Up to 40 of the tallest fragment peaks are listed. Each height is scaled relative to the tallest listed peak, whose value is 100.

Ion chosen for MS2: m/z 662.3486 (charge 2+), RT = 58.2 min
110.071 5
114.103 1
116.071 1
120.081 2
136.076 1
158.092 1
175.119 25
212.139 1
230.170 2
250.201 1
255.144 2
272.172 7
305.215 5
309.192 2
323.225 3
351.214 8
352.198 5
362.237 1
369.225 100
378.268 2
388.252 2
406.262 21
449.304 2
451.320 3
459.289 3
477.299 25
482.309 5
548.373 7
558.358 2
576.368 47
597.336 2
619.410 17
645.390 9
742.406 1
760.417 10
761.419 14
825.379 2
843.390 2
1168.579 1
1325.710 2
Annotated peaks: y1-NH3 (158.09) | y1 (175.12) | y2-NH3 (255.14) | y2 (272.17) | whole tag (305.22) | y3-H2O (351.21) | y3-NH3 (352.20) | y3 (369.23) | a1 (378.27) | b1 (406.26) | a2 (449.30) | b2-H2O (459.29) | b2 (477.30) | y4 (482.31) | a3 (548.37) | b3-H2O (558.36) | b3 (576.37) | y5 (597.34)
Sequence: [TMTpro]-TAVC[Trioxidation]DIPPR (90%)
PTMs: a TMTpro tag on the N-terminus and trioxidation on C4
Precursor error: +0.1 ppm
Cleavages seen: 8 of 8

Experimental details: The specimen is from Rattus norvegicus. The sample: material: hippocampus; time: aged (70 weeks old at start); tmt mix: ethanol gavage and water gavage rats; fraction: 14. The digestion used trypsin. Measurements were performed with Q Exactive HF as the instrument.